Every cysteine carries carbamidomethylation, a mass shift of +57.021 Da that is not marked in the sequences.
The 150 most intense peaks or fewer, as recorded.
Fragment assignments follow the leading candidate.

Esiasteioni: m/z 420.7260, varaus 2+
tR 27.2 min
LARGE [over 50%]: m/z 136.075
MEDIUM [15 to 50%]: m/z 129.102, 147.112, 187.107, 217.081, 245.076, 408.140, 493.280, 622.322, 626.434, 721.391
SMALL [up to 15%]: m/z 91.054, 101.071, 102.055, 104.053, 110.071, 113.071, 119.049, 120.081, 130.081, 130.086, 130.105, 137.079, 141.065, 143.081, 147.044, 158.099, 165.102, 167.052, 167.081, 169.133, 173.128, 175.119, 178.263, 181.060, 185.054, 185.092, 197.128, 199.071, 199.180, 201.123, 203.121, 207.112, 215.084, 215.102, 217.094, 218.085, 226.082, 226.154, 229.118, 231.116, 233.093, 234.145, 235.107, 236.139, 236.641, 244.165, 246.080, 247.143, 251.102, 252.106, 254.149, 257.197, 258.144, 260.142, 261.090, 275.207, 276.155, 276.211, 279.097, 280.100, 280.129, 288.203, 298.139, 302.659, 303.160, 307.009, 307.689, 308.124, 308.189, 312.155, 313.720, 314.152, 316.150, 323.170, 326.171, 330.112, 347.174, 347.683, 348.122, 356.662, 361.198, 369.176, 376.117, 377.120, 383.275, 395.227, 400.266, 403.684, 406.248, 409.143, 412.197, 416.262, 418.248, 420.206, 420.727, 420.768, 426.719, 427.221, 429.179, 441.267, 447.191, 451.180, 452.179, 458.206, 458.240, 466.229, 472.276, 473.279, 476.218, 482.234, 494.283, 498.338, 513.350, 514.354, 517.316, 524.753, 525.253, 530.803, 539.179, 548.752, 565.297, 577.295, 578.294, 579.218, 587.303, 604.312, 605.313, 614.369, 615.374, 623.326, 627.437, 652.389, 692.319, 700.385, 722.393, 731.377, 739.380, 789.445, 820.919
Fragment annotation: 147.112 y_1 +K, 276.155 y_2 +E, 472.276 y_4 +VP, 236.641 y_4^2, 215.102 b_2 +VD, 312.155 b_3 +P, 369.176 b_4 +G, 565.297 b_6 +VP, 129.102 y_1-H2O, 130.086 y_1-NH3, 258.144 y_2-H2O, 187.107 a_2, 420.727 prec^2, 102.055 imm(E), 130.105 y_1-H2O M+1, 473.279 y_4 M+1
Peptide: VDPGVPEK, 0.90
Modifications: none | Elemental formula: C37H61N9O13 | Bond coverage: 5 of 7 | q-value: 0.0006 | Protein match: Lysine rich nucleolar protein 1 (KNOP1, A0A8I5R5P3) | Residues: 59-66 | Observed mass: 839.437 Da
Likely interfering peptide: YDEMVESMKK (3+, m/z 420.53): 275.207 y_2, 279.097 b_2, 406.248 y_3, 408.140 b_3, 493.280 y_4, 539.179 b_4, 622.322 y_5, 721.391 y_6

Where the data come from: For digestion, trypsin was used. Instrument: Orbitrap Fusion Lumos; fragmentation: HCD.